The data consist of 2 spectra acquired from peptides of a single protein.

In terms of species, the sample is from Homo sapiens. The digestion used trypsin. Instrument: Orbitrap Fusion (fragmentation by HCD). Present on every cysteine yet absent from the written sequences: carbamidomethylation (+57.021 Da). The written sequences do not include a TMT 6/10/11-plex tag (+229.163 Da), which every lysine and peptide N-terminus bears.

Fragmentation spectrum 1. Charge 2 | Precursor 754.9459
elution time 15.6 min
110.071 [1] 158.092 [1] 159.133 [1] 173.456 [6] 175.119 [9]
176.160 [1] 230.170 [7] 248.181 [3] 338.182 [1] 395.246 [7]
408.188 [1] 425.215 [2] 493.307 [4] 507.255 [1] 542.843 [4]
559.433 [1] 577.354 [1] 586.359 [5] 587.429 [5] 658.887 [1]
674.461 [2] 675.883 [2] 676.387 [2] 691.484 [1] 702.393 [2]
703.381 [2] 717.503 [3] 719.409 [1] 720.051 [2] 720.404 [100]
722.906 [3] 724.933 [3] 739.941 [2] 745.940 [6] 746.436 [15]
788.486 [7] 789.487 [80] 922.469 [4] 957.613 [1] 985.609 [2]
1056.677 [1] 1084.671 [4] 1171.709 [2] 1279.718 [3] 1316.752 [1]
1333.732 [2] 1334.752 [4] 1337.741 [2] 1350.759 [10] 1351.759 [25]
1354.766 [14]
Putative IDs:
1. KSDPVVSYR (prob. 99%)
Ions assigned: 158.092 = y1-NH3; 175.119 = y1; 230.170 = cleaved tag; 338.182 = y2; 408.188 = y3-NH3; 425.215 = y3; 493.307 = b5²⁺; 507.255 = y4-NH3; 542.843 = b6²⁺; 559.433 = a1; 577.354 = b7-H2O²⁺; 586.359 = b7²⁺; 587.429 = b1; 658.887 = b8-H2O²⁺; 674.461 = b2; 702.393 = y6-H2O; 703.381 = y6-NH3; 720.404 = y6; 745.940 = precursor-H2O²⁺; 746.436 = precursor-NH3²⁺; 789.487 = b3; 922.469 = y8; 957.613 = a5; 985.609 = b5; 1056.677 = a6; 1084.671 = b6; 1171.709 = b7; 1316.752 = b8-H2O

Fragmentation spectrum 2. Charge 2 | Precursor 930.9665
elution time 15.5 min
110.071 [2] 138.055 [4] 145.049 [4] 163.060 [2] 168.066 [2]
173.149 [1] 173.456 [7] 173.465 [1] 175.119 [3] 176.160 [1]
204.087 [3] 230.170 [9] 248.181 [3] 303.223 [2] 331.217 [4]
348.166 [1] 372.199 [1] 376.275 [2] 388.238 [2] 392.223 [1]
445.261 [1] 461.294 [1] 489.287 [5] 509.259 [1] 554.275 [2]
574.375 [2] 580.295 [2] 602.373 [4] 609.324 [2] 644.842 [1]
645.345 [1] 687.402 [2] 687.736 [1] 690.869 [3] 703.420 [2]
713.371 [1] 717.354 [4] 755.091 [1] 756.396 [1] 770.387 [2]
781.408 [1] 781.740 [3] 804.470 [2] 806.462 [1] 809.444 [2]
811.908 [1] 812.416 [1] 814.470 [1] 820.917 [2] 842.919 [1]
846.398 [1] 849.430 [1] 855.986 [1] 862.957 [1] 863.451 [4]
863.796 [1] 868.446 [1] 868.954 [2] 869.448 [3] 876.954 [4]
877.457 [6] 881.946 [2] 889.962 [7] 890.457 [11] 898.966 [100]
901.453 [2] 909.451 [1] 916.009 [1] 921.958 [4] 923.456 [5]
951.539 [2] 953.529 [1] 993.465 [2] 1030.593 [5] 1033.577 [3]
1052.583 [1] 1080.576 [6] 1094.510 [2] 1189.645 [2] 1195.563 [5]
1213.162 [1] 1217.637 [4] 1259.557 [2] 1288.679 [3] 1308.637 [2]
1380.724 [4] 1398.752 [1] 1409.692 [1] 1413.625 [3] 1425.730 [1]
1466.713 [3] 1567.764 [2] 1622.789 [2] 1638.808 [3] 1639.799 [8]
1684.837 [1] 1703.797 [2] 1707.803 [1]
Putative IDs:
1. TGTITTFEHAHNM(ox)R (prob. 99%)
Ions assigned: 110.071 = imm. H; 175.119 = y1; 230.170 = cleaved tag; 303.223 = a1; 331.217 = b1; 372.199 = y3-CH4SO; 388.238 = b2; 461.294 = a3; 489.287 = b3; 509.259 = y4-CH4SO; 574.375 = a4; 580.295 = y5-CH4SO; 602.373 = b4; 609.324 = b9²⁺; 644.842 = b10²⁺; 645.345 = b10²⁺ 13C; 703.420 = b5; 713.371 = b11²⁺; 717.354 = y6-CH4SO; 770.387 = b12²⁺; 804.470 = b6; 846.398 = y7-CH4SO; 898.966 = precursor-CH4SO²⁺; 921.958 = precursor-H2O²⁺; 951.539 = b7; 993.465 = y8-CH4SO; 1052.583 = a8; 1080.576 = b8; 1094.510 = y9-CH4SO; 1189.645 = a9; 1195.563 = y10-CH4SO; 1217.637 = b9; 1259.557 = y10; 1288.679 = b10; 1308.637 = y11-CH4SO; 1409.692 = y12-CH4SO; 1425.730 = b11; 1466.713 = y13-CH4SO

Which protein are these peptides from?
Elongation factor 2 (EEF2, P13639).

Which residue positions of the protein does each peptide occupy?
TGTITTFEHAHNMR (482-495), KSDPVVSYR (572-580).

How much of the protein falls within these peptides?
The protein has 858 residues and they cover 23 of them (3%).